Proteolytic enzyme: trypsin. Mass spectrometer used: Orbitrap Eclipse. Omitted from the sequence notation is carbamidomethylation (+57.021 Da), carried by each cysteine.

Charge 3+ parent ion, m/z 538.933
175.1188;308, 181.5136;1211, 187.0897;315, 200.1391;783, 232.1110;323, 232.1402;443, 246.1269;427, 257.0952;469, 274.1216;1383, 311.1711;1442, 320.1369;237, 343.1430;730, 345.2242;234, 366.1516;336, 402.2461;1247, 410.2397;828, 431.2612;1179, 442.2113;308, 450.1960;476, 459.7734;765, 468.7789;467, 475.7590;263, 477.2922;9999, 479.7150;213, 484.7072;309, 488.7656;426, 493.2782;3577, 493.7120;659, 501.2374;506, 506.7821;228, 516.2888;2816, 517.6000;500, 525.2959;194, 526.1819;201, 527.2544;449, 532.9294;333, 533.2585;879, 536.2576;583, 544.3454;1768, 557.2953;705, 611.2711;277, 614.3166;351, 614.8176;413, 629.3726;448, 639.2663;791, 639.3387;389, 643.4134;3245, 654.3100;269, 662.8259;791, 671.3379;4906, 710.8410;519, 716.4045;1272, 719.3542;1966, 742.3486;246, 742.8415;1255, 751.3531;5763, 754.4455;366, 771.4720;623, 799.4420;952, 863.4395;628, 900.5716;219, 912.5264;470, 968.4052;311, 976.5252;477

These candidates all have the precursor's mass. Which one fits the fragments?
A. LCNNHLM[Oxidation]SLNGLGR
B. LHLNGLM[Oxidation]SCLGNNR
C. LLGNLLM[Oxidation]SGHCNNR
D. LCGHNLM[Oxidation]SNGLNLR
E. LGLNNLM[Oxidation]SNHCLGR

A, which is LCNNHLM[Oxidation]SLNGLGR.

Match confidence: confident, 99%
Peaks accounted for: y1 = 175.1188, y2 = 232.1402, y3 = 345.2242, y4 = 402.2461, y5 = 516.2888, y6 = 629.3726, y7 = 716.4045, y8 = 863.4395, y9 = 976.5252, y9++ = 488.7656, y10++ = 557.2953, y11++ = 614.3166, y12++ = 671.3379, y13++ = 751.3531, y13+++ = 501.2374, b2 = 274.1216, b5 = 639.2663, b5++ = 320.1369, b7++ = 450.1960, b8++ = 493.7120, y8-CH4SO = 799.4420, y9-CH4SO = 912.5264, y10-CH4SO++ = 525.2959, y12-CH4SO++ = 639.3387, y12-NH3++ = 662.8259, y13-CH4SO++ = 719.3542, y13-H2O++ = 742.3486, y13-NH3++ = 742.8415, b8-H2O = 968.4052, b8-H2O++ = 484.7072, a2 = 246.1269, a5 = 611.2711, precursor-CH4SO+++ = 517.6000, precursor-H2O+++ = 532.9294, precursor-NH3+++ = 533.2585, internal NNH = 366.1516, internal CNNH = 526.1819, y11++ iso1 = 614.8176